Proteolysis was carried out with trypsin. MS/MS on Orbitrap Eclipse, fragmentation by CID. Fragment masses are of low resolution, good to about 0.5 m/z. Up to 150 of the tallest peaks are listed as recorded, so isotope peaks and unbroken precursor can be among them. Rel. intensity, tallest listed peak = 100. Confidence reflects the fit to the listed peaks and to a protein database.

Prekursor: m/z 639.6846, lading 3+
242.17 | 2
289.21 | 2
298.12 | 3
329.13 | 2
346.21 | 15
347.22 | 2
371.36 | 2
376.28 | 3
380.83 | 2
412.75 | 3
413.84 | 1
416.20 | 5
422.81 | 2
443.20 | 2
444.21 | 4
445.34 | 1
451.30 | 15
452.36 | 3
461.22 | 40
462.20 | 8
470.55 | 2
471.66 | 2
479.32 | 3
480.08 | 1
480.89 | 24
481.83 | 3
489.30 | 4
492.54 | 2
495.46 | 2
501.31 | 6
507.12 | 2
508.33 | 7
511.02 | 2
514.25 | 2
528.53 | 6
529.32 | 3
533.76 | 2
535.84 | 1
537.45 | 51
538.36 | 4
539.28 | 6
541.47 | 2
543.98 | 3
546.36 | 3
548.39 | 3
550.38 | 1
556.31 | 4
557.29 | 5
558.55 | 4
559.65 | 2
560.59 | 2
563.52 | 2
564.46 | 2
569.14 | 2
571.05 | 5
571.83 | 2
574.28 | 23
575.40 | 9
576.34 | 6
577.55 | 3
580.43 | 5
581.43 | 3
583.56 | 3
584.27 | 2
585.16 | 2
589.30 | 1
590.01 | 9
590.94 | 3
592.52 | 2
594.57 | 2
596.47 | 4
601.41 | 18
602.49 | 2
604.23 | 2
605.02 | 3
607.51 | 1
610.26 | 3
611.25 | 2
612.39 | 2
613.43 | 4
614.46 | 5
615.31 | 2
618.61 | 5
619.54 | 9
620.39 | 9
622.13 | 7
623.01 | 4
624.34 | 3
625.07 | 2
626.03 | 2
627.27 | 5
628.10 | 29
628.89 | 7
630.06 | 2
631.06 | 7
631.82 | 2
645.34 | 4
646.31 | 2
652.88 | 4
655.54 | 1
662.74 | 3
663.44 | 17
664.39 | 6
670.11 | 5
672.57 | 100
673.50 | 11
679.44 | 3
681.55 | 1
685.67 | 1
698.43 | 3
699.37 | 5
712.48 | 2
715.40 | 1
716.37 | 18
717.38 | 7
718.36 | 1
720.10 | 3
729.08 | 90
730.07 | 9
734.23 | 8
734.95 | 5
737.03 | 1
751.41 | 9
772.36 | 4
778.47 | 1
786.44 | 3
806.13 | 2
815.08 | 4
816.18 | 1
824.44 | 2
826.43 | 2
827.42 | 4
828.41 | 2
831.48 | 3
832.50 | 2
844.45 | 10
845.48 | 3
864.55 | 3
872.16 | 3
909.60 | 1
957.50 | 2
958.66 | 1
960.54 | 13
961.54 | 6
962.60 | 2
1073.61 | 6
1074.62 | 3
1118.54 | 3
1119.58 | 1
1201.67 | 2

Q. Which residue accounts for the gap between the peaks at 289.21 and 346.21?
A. Observed difference: 57.00. Matching residue: glycine (G). Residue mass: 57.02.

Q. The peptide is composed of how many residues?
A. Length: 16 residues.

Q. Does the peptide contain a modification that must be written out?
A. Yes. Reportable: a TMTpro tag on the N-terminus.

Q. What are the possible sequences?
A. (tmtpro)-ALSSPAELQAAIDGNR (99%)

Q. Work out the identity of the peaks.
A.
289.21: y2
346.21: y3
461.22: y4
574.28: y5
645.34: y6
716.37: y7
844.45: y8
376.28: b1
489.30: b2
663.44: b4
831.48: b6
960.54: b7
480.89: b7 2+
1073.61: b8
537.45: b8 2+
601.41: b9 2+
672.57: b11 2+
729.08: b12 2+
443.20: y4-H2O
556.31: y5-H2O
548.39: a3
628.10: y12 2+ or b10-H2O 2+
462.20: y4 iso1
575.40: y5 iso1
646.31: y6 iso1
664.39: b4 iso1
717.38: y7 iso1
832.50: b6 iso1
845.48: y8 iso1
961.54: b7 iso1
1074.62: b8 iso1